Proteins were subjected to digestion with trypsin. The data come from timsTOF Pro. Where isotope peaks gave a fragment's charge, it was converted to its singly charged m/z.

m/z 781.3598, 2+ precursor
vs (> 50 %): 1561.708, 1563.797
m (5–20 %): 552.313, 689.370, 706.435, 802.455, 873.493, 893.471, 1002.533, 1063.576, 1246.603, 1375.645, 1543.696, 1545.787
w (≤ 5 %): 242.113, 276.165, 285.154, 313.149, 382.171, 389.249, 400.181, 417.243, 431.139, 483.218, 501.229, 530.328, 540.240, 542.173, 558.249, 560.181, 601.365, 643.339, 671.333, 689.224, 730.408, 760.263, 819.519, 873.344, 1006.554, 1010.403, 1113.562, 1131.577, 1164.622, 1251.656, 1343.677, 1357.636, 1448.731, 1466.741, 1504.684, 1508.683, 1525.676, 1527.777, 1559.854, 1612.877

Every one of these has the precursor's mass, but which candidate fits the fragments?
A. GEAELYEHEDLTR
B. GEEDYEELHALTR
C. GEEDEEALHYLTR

Choice C (GEEDEEALHYLTR).

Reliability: 99%
Peaks accounted for: {"276.165": "y2+", "389.249": "y3+", "431.139": "b4+", "542.173": "b5-H2O+", "552.313": "y4+", "560.181": "b5+", "689.224": "b6+", "689.370": "y5+", "760.263": "b7+", "802.455": "y6+", "873.344": "b8+", "873.493": "y7+", "1002.533": "y8+", "1010.403": "b9+", "1113.562": "y9-H2O+", "1131.577": "y9+", "1246.603": "y10+", "1357.636": "y11-H2O+", "1375.645": "y11+", "1504.684": "y12+", "1561.708": "parent+"}